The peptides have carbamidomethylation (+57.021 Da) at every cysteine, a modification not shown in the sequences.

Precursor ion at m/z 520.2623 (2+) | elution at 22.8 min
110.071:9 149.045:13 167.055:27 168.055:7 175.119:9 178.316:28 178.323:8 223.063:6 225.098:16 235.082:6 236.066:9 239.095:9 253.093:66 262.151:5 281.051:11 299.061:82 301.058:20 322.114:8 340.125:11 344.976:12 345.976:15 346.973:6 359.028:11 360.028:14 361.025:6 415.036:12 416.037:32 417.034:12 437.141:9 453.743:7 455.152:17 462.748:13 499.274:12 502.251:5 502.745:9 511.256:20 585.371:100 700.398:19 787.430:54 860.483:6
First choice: DHSDPLLSR (prob. 0.99)
Modified residues: none
Elemental formula: C43H70N14O16
Calculated mass: 1038.5094 Da
Precursor error: +0.6 ppm
Explained intensity: 50%
Bond coverage: 6 of 8
Ions assigned:
mz,ion
110.07,imm(H)
175.12,y1
225.10,a2
235.08,b2-H2O
253.09,b2
262.15,y2
322.11,b3-H2O
340.13,b3
437.14,b4-H2O
453.74,y8-H2O^2+
455.15,b4
462.75,y8^2+
511.26,p-H2O^2+
585.37,y5
700.40,y6
787.43,y7

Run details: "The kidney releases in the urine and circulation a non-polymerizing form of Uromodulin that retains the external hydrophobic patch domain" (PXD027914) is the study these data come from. Experimental condition: organism: Homo sapiens; method: Orbitrap Fusion Lumos, trypsin digest, EThcD. Protein cleavage by trypsin. MS/MS fragmentation: HCD.